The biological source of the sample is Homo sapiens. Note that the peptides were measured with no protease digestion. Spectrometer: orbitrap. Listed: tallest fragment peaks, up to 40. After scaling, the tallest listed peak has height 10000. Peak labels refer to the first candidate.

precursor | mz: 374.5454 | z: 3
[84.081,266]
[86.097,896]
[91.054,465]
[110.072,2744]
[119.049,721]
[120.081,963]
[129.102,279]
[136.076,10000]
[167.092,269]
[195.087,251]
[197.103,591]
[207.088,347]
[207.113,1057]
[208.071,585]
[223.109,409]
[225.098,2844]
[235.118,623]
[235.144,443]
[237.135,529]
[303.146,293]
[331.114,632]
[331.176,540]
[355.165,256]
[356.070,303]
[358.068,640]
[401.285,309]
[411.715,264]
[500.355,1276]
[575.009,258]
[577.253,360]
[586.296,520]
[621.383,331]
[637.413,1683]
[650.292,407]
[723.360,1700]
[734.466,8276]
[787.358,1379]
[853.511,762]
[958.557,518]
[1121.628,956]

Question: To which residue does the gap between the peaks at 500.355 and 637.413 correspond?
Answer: The gap amounts to 137.058; the matching residue is histidine (H) at residue mass 137.059.

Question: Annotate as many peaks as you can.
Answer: 86.097: Imm-L/I, 110.072: Imm-H, 136.076: Imm-Y, 197.103: internal SH-CO, 207.088: internal SH-H2O, 223.109: a2+, 225.098: internal SH, 235.118: internal HP, 237.135: internal HV, 401.285: y3+, 500.355: y4+, 637.413: y5+, 734.466: y6+, 958.557: y8+

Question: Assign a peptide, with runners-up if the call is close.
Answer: YSHPHVRLL, probability 99%

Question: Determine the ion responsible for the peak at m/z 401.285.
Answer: At m/z 401.285 the ion is y3+, which denotes the last 3 residues (RLL), charge 1+.